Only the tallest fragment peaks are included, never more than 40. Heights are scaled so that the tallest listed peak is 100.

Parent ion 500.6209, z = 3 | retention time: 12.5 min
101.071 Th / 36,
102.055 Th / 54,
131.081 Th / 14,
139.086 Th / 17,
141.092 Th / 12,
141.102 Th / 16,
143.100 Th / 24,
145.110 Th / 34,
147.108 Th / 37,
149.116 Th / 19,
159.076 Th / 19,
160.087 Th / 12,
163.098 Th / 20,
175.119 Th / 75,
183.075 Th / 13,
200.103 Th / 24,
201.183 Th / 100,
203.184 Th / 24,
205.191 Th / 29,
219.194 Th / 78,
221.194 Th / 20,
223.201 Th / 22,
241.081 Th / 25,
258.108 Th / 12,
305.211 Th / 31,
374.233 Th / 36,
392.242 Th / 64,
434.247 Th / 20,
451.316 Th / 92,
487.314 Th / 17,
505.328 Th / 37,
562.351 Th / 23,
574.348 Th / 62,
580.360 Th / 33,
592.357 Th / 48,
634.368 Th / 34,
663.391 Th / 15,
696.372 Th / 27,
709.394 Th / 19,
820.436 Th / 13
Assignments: 451.316 [y1 +K(itraq8)]; 580.360 [y2 +E]; 709.394 [y3 +E]; 392.242 [b1 +(itraq8)-S]; 505.328 [b2 +L]; 592.357 [b3 +S]; 663.391 [b4 +A]; 562.351 [y2-H2O]; 820.436 [y4-NH3]; 487.314 [b2-H2O]; 574.348 [b3-H2O]; 101.071 [imm(Q)]; 102.055 [imm(E)]; 305.211 [intact tag]
Proposed peptide: (itraq8)-SLSAQEEK(itraq8), almost certain, 99%
Chemical formula: C50[13C]14H110N16[15N]2O22 | Calculated mass: 1498.8452 Da | Intensity explained: 42% | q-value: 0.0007 | Species: Acanthochromis polyacanthus | Precursor neutral mass: 1498.841 Da | Residues whose order the peaks leave open: none

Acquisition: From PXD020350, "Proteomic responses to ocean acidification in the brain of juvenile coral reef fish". Material from Acanthochromis polyacanthus was analysed. Sample details: material: whole brain; time: juvenile, 5 weeks old; extract: protein, tryptic peptides, SCX fractionated; mixed channels: control and elevated CO2 (short-term, long-term, inter-generational) for sensitive and tolerant parental phenotypes. Protease used: trypsin. Data acquired on Q Exactive HF.